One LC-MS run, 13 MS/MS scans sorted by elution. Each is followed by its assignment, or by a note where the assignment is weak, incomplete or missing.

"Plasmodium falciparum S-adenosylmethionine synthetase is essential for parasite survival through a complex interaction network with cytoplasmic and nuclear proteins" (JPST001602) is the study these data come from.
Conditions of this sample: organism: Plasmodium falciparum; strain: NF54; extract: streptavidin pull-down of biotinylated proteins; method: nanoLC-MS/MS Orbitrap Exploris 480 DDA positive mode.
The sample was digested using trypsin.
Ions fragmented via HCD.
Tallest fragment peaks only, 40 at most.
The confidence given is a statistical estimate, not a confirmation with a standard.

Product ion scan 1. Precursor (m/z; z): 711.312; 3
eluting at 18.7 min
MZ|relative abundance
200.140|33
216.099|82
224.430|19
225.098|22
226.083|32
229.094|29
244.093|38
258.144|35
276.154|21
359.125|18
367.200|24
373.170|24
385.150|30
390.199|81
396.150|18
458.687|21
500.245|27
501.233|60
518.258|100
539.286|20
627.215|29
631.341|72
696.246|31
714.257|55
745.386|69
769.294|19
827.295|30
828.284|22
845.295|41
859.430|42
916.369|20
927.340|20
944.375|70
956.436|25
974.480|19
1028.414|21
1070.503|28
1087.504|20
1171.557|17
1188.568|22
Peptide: NEDMHSMVTNNNNIQNEK
Chance of being right: 0.99
Fragment ions: 216.099 -> a2 | 225.098 -> int HS | 226.083 -> b2-H2O | 229.094 -> int NN | 244.093 -> b2 | 258.144 -> y2-H2O | 276.154 -> y2 | 359.125 -> b3 | 373.170 -> y3-NH3 | 390.199 -> y3 | 500.245 -> y4-H2O | 501.233 -> y4-NH3 | 518.258 -> y4 | 627.215 -> b5 | 631.341 -> y5 | 696.246 -> b6-H2O | 714.257 -> b6 | 745.386 -> y6 | 827.295 -> b7-H2O | 845.295 -> b7 | 859.430 -> y7 | 916.369 -> a8 | 927.340 -> b8-NH3 | 944.375 -> b8 | 956.436 -> y8-NH3 | 1070.503 -> y9-NH3 | 1087.504 -> y9 | 1171.557 -> y10-NH3 | 1188.568 -> y10

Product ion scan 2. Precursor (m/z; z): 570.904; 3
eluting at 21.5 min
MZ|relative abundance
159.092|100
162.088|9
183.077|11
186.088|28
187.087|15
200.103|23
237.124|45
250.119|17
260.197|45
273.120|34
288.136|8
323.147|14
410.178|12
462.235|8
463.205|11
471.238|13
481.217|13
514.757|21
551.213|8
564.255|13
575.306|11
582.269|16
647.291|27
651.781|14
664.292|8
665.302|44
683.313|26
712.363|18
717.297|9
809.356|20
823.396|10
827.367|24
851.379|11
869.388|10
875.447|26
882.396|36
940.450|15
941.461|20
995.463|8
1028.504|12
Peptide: NYMDDDEEKNFYK
Chance of being right: 0.60
Fragment ions: 250.119 -> a2 | 651.781 -> y10++ | 717.297 -> y11++ | 940.450 -> y7-NH3

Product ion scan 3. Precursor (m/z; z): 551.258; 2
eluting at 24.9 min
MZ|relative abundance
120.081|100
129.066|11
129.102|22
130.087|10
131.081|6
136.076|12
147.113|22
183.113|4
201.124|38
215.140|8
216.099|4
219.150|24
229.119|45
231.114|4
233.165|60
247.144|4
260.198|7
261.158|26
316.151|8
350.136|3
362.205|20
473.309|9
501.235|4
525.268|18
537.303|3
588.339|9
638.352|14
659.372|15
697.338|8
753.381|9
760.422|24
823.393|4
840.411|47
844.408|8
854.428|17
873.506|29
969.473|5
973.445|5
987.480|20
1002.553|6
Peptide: GAEFC[Carbamidomethyl]NYIK
Chance of being right: 0.99
Fragment ions: 120.081 -> imm. F | 129.066 -> b2 | 129.102 -> y1-H2O | 130.087 -> y1-NH3 | 136.076 -> imm. Y | 147.113 -> y1 | 260.198 -> y2 | 537.303 -> y4 | 697.338 -> y5 | 844.408 -> y6 | 973.445 -> y7
Likely co-fragmented peptide: IFSDIYTNK (2+), giving 261.158 -> b2 | 362.205 -> y3 | 525.268 -> y4 | 638.352 -> y5 | 753.381 -> y6 | 840.411 -> b7 | 987.480 -> y8

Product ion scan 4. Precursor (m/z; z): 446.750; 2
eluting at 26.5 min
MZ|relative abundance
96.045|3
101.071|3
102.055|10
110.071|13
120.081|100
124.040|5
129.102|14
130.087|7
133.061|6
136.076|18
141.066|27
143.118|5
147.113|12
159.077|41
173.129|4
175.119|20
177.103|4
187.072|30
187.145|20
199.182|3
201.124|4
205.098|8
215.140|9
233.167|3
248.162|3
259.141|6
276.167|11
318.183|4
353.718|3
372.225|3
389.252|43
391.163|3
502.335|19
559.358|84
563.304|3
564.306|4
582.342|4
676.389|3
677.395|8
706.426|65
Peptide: GEFGIITR
Chance of being right: 0.99
Fragment ions: 102.055 -> imm. E | 120.081 -> imm. F | 159.077 -> a2 | 175.119 -> y1 | 177.103 -> int FG-CO | 187.072 -> b2 | 187.145 -> int IT-CO | 205.098 -> int FG | 215.140 -> int IT | 259.141 -> y2-NH3 | 276.167 -> y2 | 318.183 -> int FGI | 353.718 -> y6++ | 372.225 -> y3-NH3 | 389.252 -> y3 | 391.163 -> b4 | 502.335 -> y4 | 559.358 -> y5 | 706.426 -> y6

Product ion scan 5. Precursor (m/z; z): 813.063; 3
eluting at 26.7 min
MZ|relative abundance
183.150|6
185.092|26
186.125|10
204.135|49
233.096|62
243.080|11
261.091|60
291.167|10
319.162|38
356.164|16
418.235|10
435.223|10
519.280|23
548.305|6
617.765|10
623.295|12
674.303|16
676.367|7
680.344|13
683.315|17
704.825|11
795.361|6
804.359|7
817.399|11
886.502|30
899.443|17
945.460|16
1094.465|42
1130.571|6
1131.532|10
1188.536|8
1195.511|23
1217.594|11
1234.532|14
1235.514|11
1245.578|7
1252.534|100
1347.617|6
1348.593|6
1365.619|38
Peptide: LNLHNSGYYSASDEPIQLSSNK
Chance of being right: 0.90
Fragment ions: 435.223 -> y4 | 548.305 -> y5 | 676.367 -> y6 | 886.502 -> y8 | 899.443 -> b8 | 1130.571 -> y10 | 1131.532 -> b10-H2O | 1217.594 -> y11

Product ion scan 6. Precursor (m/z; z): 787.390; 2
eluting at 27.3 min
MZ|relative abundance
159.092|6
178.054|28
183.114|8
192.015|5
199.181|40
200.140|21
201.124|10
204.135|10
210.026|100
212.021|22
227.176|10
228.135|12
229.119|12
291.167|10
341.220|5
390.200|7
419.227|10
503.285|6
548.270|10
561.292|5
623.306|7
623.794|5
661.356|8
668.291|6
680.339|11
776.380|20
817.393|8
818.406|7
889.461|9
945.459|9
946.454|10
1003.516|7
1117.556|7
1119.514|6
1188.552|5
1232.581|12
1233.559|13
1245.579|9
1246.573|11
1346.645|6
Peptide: LDIDNNIDIEGTNK
Chance of being right: 0.99
Fragment ions: 201.124 -> a2 | 229.119 -> b2 | 419.227 -> y4 | 548.270 -> y5 | 661.356 -> y6 | 668.291 -> b6-NH3 | 776.380 -> y7 | 889.461 -> y8 | 1003.516 -> y9 | 1117.556 -> y10 | 1232.581 -> y11

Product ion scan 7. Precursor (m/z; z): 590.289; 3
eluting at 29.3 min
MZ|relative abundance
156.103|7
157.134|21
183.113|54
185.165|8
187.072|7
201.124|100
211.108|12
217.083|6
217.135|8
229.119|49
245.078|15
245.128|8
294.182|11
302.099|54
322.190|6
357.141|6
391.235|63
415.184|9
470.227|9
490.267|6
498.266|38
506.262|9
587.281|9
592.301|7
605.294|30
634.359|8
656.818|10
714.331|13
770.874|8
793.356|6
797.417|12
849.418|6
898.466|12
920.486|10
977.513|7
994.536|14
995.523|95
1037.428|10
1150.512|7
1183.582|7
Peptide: EVLDEGMPTYKDPFK
Chance of being right: 0.99
Fragment ions: 187.072 -> int EG | 201.124 -> a2 | 211.108 -> b2-H2O | 217.083 -> int DE-CO | 217.135 -> int PF-CO | 229.119 -> b2 | 245.078 -> int DE | 245.128 -> int PF | 294.182 -> y2 | 302.099 -> int DEG | 391.235 -> y3 | 415.184 -> int LDEG | 490.267 -> int PTYK | 498.266 -> y8++ | 506.262 -> y4 | 592.301 -> y10++ | 605.294 -> int PTYKD | 634.359 -> y5 | 656.818 -> y11++ | 714.331 -> y12++ | 770.874 -> y13++ | 797.417 -> y6 | 898.466 -> y7 | 977.513 -> y8-H2O | 995.523 -> y8 | 1183.582 -> y10

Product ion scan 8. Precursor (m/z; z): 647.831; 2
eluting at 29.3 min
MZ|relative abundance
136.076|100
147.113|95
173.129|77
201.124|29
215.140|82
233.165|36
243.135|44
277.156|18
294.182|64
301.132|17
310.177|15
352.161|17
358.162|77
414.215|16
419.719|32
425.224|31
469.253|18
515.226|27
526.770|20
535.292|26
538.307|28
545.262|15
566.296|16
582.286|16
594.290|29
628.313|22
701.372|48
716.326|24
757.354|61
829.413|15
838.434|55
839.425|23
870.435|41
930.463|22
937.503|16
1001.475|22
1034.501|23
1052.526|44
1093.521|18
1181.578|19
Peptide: LEDVHYIMFK
Chance of being right: 0.99
Fragment ions: 136.076 -> imm. Y | 147.113 -> y1 | 215.140 -> a2 | 243.135 -> b2 | 277.156 -> y2-NH3 | 294.182 -> y2 | 301.132 -> int HY | 352.161 -> int DVH | 358.162 -> b3 | 414.215 -> int HYI | 419.719 -> y6++ | 425.224 -> y3 | 469.253 -> y7++ | 515.226 -> int DVHY | 526.770 -> y8++ | 538.307 -> y4 | 566.296 -> a5 | 582.286 -> y9-H2O++ | 594.290 -> b5 | 701.372 -> y5 | 757.354 -> b6 | 838.434 -> y6 | 870.435 -> b7 | 937.503 -> y7 | 1001.475 -> b8 | 1052.526 -> y8 | 1181.578 -> y9

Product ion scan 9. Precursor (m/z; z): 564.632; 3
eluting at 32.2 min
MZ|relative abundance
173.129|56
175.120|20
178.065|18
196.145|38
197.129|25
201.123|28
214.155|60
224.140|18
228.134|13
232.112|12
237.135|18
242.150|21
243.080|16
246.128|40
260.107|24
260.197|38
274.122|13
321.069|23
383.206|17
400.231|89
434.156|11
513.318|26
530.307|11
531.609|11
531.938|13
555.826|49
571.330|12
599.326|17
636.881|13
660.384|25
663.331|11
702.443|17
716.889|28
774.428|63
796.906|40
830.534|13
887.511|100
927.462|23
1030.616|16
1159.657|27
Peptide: VC[Carbamidomethyl]C[Carbamidomethyl]IEAEKLESLIK
Chance of being right: 0.99
Fragment ions: 232.112 -> a2 | 260.107 -> b2 | 260.197 -> y2 | 434.156 -> int C[Carbamidomethyl]C[Carbamidomethyl]I | 531.609 -> y13+++ | 531.938 -> y13+++ isotope | 571.330 -> y10-H2O++ | 636.881 -> y11++ | 702.443 -> y6 | 716.889 -> y12++ | 796.906 -> y13++ | 830.534 -> y7 | 1030.616 -> y9 | 1159.657 -> y10

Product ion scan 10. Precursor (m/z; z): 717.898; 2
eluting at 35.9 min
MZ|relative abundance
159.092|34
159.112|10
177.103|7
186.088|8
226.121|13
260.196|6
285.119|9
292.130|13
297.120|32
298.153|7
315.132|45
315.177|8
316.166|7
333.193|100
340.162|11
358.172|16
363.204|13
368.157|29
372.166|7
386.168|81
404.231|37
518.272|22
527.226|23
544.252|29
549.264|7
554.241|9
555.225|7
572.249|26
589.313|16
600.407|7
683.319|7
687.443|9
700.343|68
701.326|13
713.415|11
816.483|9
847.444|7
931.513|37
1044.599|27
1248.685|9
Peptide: VSGFLDESGGLLIK
Chance of being right: 0.99
Fragment ions: 159.112 -> a2 | 226.121 -> b3-H2O | 260.196 -> y2 | 600.407 -> y6 | 687.443 -> y7 | 816.483 -> y8 | 931.513 -> y9 | 1044.599 -> y10 | 1248.685 -> y12

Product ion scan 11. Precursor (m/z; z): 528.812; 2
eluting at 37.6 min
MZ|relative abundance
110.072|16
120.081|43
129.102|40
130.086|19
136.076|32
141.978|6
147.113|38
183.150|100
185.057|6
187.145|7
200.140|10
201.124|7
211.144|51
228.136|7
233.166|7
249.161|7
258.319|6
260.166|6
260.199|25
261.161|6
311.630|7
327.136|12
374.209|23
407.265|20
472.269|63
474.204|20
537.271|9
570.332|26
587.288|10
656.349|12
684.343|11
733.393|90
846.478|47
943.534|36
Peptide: IPIYYFLK
Chance of being right: 0.99
Fragment ions: 120.081 -> imm. F | 129.102 -> y1-H2O | 130.086 -> y1-NH3 | 136.076 -> imm. Y | 147.113 -> y1 | 183.150 -> a2 | 211.144 -> b2 | 233.166 -> int FL-CO | 260.199 -> y2 | 261.161 -> int FL | 327.136 -> int YY | 374.209 -> int PIY | 407.265 -> y3 | 472.269 -> y7++ | 474.204 -> int YYF | 537.271 -> int PIYY | 570.332 -> y4 | 587.288 -> int IYYF | 684.343 -> int PIYYF | 733.393 -> y5 | 846.478 -> y6 | 943.534 -> y7

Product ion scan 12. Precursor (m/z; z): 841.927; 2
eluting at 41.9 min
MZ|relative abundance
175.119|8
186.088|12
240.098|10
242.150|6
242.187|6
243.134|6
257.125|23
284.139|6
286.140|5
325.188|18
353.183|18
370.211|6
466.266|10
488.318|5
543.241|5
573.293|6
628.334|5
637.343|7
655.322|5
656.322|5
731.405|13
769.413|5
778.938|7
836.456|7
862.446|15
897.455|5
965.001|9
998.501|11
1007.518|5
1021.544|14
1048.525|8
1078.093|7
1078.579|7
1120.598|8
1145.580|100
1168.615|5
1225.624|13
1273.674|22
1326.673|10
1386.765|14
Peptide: GGIETGGITELFGEFR
Chance of being right: 0.90
Fragment ions: 175.119 -> y1 | 655.322 -> y5 | 897.455 -> y7 | 998.501 -> y8 | 1168.615 -> y10 | 1225.624 -> y11 | 1326.673 -> y12
Likely co-fragmented peptide: QGALLLEQDGIIKPWMGGEISLR (3+), giving 186.088 -> b2 | 257.125 -> b3 | 370.211 -> b4 | 488.318 -> y4 | 731.405 -> y7 | 862.446 -> y8 | 1048.525 -> y9 | 1145.580 -> y10 | 1273.674 -> y11 | 1386.765 -> y12

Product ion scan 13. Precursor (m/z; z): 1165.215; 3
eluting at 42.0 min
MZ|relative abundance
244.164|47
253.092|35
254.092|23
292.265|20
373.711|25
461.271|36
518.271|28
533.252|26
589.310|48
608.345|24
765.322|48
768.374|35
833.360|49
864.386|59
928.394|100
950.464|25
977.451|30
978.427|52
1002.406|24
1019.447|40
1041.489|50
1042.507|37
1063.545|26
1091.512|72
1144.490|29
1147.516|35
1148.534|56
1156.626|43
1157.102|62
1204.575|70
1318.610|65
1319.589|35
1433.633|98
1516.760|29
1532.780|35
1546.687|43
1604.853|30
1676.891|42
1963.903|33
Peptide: TFESHYVNLLNNVNSNTLDNYLC[Carbamidomethyl]C[Carbamidomethyl]FSNIK
Chance of being right: 0.90
Fragment ions: 461.271 -> y4 | 608.345 -> y5 | 765.322 -> b6 | 768.374 -> y6 | 864.386 -> b7 | 928.394 -> y7 | 978.427 -> b8 | 1041.489 -> y8 | 1091.512 -> b9 | 1318.610 -> y10 | 1433.633 -> y11 | 1546.687 -> y12